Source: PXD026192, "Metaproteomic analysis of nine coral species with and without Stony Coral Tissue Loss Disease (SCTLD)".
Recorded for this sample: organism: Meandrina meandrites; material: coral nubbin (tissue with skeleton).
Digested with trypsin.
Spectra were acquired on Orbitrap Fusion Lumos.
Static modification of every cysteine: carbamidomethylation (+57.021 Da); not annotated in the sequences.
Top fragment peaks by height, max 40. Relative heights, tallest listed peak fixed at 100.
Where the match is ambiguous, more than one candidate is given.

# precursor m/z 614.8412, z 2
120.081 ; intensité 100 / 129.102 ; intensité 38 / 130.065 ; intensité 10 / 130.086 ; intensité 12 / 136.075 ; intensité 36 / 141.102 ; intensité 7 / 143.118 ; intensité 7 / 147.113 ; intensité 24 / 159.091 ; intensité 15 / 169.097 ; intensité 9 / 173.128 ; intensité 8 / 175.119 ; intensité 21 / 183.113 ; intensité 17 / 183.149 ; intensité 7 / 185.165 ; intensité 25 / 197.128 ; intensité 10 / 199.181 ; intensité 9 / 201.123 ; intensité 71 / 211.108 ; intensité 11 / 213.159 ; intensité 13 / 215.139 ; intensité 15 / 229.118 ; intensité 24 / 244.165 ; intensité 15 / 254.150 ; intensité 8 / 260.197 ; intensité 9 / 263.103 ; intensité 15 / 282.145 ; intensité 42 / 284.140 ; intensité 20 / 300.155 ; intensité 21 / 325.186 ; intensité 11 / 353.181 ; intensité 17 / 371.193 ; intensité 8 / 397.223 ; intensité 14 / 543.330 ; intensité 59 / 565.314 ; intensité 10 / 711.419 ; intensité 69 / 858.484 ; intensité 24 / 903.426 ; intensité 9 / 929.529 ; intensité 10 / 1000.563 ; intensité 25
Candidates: {"EVAAFPAPWLK": "99%"}
Molecular formula: C61H89N13O14 | Calculated monoisotopic mass: 1227.6652 Da | Precursor error: +2.2 ppm | Share of listed intensity explained: 73% | Bonds covered: 7 of 10 | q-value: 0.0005 | Residues the ladder does not order: E1-V2, P6-A7, P8-W9
Labelled peaks: y1 at 147.11, y2 at 260.20, y4 at 543.33, y6 at 711.42, y7 at 858.48, y8 at 929.53, y9 at 1000.56, b2 at 229.12, b3 at 300.16, b4 at 371.19, y1-H2O at 129.10, y1-NH3 at 130.09, b2-H2O at 211.11, b3-H2O at 282.15, b4-H2O at 353.18, a2 at 201.12, internal-PA-CO at 141.10, internal-PA at 169.10, internal-PW at 284.14, internal-PWL at 397.22, internal-PAPWL at 565.31, imm(F) at 120.08, imm(W) at 159.09